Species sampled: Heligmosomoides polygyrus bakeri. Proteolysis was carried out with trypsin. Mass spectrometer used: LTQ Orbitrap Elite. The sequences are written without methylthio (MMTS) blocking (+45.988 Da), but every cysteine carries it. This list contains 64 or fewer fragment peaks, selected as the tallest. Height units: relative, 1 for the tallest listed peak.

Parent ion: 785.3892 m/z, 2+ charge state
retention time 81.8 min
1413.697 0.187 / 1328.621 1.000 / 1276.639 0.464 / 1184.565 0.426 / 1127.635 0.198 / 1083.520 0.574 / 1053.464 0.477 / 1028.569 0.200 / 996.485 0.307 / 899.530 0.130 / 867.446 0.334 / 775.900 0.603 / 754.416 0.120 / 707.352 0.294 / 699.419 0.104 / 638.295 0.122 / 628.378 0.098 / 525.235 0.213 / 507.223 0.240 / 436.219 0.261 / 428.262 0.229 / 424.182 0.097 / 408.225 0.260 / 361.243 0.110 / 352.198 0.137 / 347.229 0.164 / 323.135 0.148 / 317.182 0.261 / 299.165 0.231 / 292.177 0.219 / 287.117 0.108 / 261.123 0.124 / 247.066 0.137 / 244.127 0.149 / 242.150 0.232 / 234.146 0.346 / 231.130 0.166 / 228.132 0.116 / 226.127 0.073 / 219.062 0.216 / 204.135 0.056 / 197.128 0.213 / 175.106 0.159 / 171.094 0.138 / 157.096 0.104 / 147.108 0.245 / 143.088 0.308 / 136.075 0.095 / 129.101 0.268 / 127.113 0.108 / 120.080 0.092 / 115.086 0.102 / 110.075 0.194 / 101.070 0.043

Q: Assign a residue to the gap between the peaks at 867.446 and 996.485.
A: The separation is 129.039, consistent with glutamine (Q) with deamidation at residue mass 129.043.

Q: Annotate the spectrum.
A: 115.086 a2; 129.101 y1-H2O; 136.075 imm(Y); 234.146 y2; 242.150 b3; 244.127 internal-VGS; 347.229 y3; 867.446 y7; 996.485 y8; 1083.520 y9; 1184.565 y10; 1328.621 y12

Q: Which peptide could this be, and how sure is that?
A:
1. AAVGSTSQ[Deamidated]YDELISK - 99%

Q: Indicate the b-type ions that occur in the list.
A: b3.